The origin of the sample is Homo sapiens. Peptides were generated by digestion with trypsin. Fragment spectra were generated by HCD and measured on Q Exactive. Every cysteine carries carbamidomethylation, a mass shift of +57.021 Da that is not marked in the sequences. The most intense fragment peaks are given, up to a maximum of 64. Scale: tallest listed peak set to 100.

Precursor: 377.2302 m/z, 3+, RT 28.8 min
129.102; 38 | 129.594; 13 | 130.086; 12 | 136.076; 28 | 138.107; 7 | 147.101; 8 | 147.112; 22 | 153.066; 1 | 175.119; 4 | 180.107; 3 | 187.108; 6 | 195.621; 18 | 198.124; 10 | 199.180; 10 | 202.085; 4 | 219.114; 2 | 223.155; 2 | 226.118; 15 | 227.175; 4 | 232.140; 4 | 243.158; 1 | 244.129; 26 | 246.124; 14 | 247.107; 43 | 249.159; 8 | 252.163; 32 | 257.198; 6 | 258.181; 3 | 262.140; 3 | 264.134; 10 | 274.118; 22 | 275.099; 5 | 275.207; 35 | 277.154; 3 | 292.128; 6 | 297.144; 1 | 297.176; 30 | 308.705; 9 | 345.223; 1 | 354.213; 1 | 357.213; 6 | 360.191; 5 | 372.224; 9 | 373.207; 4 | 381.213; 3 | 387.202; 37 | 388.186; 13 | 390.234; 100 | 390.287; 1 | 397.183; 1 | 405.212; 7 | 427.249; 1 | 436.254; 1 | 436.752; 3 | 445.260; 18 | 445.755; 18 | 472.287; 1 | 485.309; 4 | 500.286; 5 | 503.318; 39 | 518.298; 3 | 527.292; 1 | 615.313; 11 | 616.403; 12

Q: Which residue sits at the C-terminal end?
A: K (lysine).

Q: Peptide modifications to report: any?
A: Yes, specifically deamidation on N8.

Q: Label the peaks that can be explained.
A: 129.10 = y1-H2O+, 130.09 = y1-NH3+, 147.11 = y1+, 187.11 = y3-NH3++, 195.62 = y3++, 244.13 = y2-H2O+, 252.16 = y4++, 262.14 = y2+, 308.71 = y5++, 357.21 = int. IKN[Deamidated], 372.22 = y3-H2O+, 373.21 = y3-NH3+, 390.23 = y3+, 485.31 = y4-H2O+, 503.32 = y4+, 616.40 = y5+

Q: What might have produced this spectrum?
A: KQAWLIKN[Deamidated]K (very likely, 95%)

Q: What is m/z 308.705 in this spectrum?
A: m/z: 308.705 | Ion: y5++ | Description: the last 5 residues (LIKNK), charge 2+

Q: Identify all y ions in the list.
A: y1, y2, y3, y4 and y5.